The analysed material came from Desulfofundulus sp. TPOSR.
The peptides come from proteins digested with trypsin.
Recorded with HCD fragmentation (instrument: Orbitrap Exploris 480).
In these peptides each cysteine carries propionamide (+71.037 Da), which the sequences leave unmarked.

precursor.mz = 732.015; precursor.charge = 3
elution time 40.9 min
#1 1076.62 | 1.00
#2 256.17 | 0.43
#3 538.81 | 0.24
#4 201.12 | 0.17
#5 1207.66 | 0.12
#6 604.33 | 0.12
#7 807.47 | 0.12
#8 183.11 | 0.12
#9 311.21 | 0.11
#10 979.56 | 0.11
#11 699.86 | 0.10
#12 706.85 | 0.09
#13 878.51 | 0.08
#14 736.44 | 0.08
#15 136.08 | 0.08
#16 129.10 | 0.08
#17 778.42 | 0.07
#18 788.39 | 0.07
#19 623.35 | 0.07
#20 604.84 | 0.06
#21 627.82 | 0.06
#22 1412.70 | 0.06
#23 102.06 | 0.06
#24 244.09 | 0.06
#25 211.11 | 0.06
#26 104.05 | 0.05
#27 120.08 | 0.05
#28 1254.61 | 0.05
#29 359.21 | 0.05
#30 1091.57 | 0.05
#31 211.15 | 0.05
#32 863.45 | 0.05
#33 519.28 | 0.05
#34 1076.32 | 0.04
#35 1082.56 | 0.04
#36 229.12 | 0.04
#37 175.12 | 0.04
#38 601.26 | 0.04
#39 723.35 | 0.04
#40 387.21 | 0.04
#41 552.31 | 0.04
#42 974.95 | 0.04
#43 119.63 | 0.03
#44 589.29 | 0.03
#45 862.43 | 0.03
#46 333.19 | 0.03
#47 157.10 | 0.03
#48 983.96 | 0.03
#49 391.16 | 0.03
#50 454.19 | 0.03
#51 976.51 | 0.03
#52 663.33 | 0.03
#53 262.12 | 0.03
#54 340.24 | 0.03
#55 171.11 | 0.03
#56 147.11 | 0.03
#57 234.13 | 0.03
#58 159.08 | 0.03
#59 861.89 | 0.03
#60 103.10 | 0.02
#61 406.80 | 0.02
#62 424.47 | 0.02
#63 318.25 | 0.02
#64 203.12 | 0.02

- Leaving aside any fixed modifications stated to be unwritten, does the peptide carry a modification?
  None.

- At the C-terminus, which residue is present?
  That is lysine (K).

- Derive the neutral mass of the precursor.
  The calculation (m/z − 1.00728) × 3 returns 2193.023 Da.

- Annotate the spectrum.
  {"102.06": "a(1)", "120.08": "imm. F", "129.10": "y(1)-H2O", "136.08": "imm. Y", "147.11": "y(1)", "201.12": "a(2)", "211.11": "b(2)-H2O", "229.12": "b(2)", "333.19": "y(2)", "391.16": "internal ENF", "454.19": "b(4)-H2O", "519.28": "y(3)", "601.26": "b(5)-H2O", "627.82": "y(9)++", "663.33": "y(10)++", "706.85": "y(11)++", "788.39": "y(12)++", "863.45": "y(6)", "974.95": "y(15)-NH3++", "976.51": "y(7)", "1091.57": "y(8)", "1254.61": "y(9)", "1412.70": "y(11)"}

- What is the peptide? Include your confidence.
  EVENFYSAYDLSEKWWK [0.99]